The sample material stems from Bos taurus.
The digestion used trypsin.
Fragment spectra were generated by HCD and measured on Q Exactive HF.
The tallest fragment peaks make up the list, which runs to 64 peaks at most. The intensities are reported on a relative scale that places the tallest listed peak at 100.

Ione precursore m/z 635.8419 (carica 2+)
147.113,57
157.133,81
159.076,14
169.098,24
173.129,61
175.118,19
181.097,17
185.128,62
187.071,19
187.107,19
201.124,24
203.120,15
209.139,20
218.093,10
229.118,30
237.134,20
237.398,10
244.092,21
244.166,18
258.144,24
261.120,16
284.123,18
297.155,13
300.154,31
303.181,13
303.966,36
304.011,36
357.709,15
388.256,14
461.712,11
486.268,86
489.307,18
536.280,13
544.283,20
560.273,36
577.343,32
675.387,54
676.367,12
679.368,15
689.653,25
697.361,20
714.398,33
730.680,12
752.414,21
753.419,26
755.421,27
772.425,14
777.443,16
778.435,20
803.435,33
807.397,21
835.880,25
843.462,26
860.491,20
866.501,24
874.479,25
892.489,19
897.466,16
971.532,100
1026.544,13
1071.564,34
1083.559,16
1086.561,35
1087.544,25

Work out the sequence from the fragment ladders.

The precursor has m/z 635.8419 and charge 2+, which gives a neutral mass of 1269.669 Da.

y ladder as read from the C-terminus, with water plus a proton (19.018) as the base:
y1 147.113: +128.095 = K
y3 388.256: +241.143 = a gap, perhaps L/I + Q
y4 489.307: +101.051 = T
y5 675.387: +186.080 = W
y6 803.435: +128.048 = Q
y7 874.479: +71.044 = A
y8 971.532: +97.053 = P
y9 1086.561: +115.029 = D
Remainder from the last y ion to MH+: 184.12 = a gap, perhaps A + L/I

b series, N-terminal end first, starting from the mass of a proton (1.007):
b2 185.128: +184.121 = a gap, perhaps A + L/I
b3 300.154: +115.026 = D

What the steps support is <gap 184.121>DPAQWT<gap 241.143>K; they leave the rest open.

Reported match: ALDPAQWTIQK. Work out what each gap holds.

The gap of 184.121 is AL, calculated 184.121.
The gap of 241.143 is IQ, calculated 241.143.
Calculated mass 1269.672 Da; observed 1269.669 Da.

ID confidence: high
Annotation:
mz,ion
147.113,y1
157.133,a2
185.128,b2
258.144,y2-NH3
284.123,internal DPA
297.155,internal PAQ
300.154,b3
388.256,y3
486.268,y8++
489.307,y4
675.387,y5
803.435,y6
874.479,y7
971.532,y8
1086.561,y9